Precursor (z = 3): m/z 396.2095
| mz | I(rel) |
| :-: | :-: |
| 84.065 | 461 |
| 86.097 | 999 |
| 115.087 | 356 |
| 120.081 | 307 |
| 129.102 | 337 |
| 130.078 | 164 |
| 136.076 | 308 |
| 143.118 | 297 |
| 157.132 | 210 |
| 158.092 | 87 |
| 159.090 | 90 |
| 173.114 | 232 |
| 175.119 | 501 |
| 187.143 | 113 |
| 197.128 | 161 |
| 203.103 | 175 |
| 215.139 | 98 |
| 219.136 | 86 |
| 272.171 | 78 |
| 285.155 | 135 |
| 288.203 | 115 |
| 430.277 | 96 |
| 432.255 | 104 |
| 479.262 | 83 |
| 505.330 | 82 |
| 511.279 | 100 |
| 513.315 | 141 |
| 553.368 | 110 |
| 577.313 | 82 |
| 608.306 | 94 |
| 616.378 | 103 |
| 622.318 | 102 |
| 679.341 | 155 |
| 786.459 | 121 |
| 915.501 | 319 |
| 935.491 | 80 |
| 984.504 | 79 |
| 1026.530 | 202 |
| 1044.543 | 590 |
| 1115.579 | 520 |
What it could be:
1. AAEERDNILR | 0.99
Modified residues: none | Formula: C48H83N17O18 | Calculated mass: 1185.6102 Da | Error: -3.0 ppm | Matched intensity: 45% | Bond coverage: 6 of 9 | Protein match: Membrane insertase YidC/Oxa/ALB C-terminal domain-containing protein (LOC112280136, A0A2K1KX22) | Protein positions: 455-464 | Measured neutral mass: 1185.607 Da | Residues the ladder does not order: R5-I8
What each peak is: imm. L/I at 86.097, a(2) at 115.087, y(1)-NH3 at 158.092, y(1) at 175.119, y(2) at 288.203, y(6) at 786.459, y(7) at 915.501, y(8)-H2O at 1026.530, y(8) at 1044.543, y(9) at 1115.579

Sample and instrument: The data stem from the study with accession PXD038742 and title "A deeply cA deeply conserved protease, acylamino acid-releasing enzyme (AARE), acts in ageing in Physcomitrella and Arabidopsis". Recorded for this sample: organism: Physcomitrella patens. enzyme=trypsin. Acquisition was done on Q Exactive.